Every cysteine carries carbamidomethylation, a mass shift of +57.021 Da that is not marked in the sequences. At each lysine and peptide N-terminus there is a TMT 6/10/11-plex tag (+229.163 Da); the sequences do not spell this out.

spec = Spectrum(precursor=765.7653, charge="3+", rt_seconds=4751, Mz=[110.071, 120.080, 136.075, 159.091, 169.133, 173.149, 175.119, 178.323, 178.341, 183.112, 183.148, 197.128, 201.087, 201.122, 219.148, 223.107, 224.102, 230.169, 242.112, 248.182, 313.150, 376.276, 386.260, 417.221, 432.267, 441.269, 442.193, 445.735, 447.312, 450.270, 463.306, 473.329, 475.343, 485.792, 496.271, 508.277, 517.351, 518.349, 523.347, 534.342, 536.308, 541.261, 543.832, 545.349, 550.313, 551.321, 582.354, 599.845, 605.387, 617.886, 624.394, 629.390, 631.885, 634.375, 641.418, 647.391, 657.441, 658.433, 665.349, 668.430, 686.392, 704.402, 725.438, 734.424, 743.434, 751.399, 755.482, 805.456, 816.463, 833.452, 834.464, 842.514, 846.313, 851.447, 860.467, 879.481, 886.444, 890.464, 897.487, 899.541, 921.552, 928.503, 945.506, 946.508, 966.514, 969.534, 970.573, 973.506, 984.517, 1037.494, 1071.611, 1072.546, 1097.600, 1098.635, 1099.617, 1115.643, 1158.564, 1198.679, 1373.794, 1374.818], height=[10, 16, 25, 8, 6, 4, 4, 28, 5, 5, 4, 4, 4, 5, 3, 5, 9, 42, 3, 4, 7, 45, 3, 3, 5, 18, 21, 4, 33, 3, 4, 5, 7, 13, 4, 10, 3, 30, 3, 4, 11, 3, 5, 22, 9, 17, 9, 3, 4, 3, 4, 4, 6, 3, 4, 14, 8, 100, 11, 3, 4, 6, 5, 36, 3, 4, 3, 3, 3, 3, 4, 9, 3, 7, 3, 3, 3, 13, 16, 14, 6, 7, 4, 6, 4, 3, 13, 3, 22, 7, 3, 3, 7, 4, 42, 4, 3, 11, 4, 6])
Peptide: TTLLPSGAEVLSYSEAAK (confidence 99%)
Mods: only the fixed ones
Chemical formula: C97[13C]8H173N21[15N]2O33
Monoisotopic mass: 2294.2775 Da
Matched intensity: 57%
From protein: Metalloreductase STEAP4 (STEAP4, Q687X5)
Position in protein: 55-72
Protein's organism: Homo sapiens
Precursor neutral mass: 2294.274 Da
Annotation: imm. Y (136.075); int. LS-H2O (183.112); int. AE (201.087); int. LS (201.122); int. PSG-H2O (224.102); intact tag (230.169); int. PSG (242.112); int. PSGA (313.150); y1 (376.276); b2 (432.267); int. PSGAE (442.193); y2 (447.312); a3 (517.351); y3 (518.349); int. PSGAEV (541.261); b3 (545.349); y4 (647.391); b4 (658.433); y5 (734.424); b5 (755.482); b6 (842.514); y6-H2O (879.481); y6 (897.487); b7 (899.541); y7-H2O (966.514); b8 (970.573); y7 (984.517); y8 (1097.600); b9 (1099.617); b10 (1198.679)

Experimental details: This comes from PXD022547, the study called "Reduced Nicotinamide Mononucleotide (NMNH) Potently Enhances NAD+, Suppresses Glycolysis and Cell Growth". Species: Homo sapiens. Cleaved with trypsin. For these measurements the instrument was Orbitrap Fusion Lumos and fragmentation was done by HCD.